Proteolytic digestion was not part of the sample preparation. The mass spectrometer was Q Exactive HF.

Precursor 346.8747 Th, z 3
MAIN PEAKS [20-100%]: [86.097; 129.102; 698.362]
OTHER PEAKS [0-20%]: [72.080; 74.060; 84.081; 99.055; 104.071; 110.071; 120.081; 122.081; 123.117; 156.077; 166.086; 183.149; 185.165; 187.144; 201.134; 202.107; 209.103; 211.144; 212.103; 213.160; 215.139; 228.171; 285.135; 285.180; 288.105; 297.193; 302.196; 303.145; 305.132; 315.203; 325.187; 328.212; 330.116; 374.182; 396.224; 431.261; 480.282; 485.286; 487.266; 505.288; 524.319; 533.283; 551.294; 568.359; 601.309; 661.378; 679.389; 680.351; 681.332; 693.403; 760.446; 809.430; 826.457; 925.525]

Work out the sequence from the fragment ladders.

The precursor is at m/z 346.8747, its charge is 3+, and its neutral mass is 1037.602 Da.

Start at 19.018 (water plus a proton) and follow the y series from the C-terminus:
y1 166.086: +147.068 = F
y2 303.145: +137.059 = H
y3 374.182: +71.037 = A
y4 487.266: +113.084 = L/I
y5 601.309: +114.043 = N
y6 698.362: +97.053 = P
y7 826.457: +128.095 = K
y8 925.525: +99.068 = V
MH+ exceeds the last y ion by 113.08, corresponding to L/I

IVKPNIAHF, calculated mass 1037.602 Da, is the peptide that was matched. The ladders do not distinguish L from I.

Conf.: 99%
Peaks accounted for:
mz,ion
166.086,y1
303.145,y2
374.182,y3
487.266,y4
601.309,y5
698.362,y6
826.457,y7
925.525,y8
213.160,b2
285.135,y2-H2O
681.332,y6-NH3
809.430,y7-NH3
211.144,b4-NH3²⁺
185.165,a2
209.103,int AH
212.103,int PN
228.171,int VK
325.187,int PNI
396.224,int PNIA
533.283,int PNIAH
72.080,immonium V
84.081,immonium K-NH3
86.097,immonium L/I
110.071,immonium H
120.081,immonium F